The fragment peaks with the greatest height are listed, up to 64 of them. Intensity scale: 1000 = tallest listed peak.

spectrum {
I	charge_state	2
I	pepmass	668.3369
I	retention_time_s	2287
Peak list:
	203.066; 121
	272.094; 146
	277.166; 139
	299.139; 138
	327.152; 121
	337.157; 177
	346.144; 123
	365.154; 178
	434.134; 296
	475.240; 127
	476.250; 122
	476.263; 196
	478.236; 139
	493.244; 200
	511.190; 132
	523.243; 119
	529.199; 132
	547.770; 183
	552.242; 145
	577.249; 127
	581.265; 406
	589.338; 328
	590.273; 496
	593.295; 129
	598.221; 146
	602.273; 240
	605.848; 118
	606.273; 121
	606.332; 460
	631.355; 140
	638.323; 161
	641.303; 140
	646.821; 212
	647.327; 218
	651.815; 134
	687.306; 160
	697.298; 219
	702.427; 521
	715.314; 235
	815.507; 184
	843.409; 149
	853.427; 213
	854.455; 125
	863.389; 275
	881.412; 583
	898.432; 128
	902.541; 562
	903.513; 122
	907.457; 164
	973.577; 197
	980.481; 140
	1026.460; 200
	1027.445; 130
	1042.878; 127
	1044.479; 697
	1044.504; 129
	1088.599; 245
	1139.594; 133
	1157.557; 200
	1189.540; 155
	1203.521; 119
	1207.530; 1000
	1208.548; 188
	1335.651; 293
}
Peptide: SC[Carbamidomethyl]DASLLLETAR [99%]
Formula: C54H94N16O21S | Calculated monoisotopic mass: 1334.6500 Da | Error: +6.9 ppm | Bonds covered: 7 of 11
Annotation: 902.541 (y8) | 702.427 (y6) | 589.338 (y5) | 434.134 (b4) | 1088.599 (y10) | 973.577 (y9) | 815.507 (y7) | 476.250 (y4)

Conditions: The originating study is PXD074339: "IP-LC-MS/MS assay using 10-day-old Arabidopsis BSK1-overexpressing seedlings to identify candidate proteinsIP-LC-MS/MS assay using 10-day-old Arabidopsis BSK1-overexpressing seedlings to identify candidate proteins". Source organism: Arabidopsis thaliana. Sample details: material: seedlings; time: 10 days; extract: anti-GFP immunoprecipitation. Digestion protease: trypsin. For these measurements the instrument was timsTOF Pro and fragmentation was done by CID.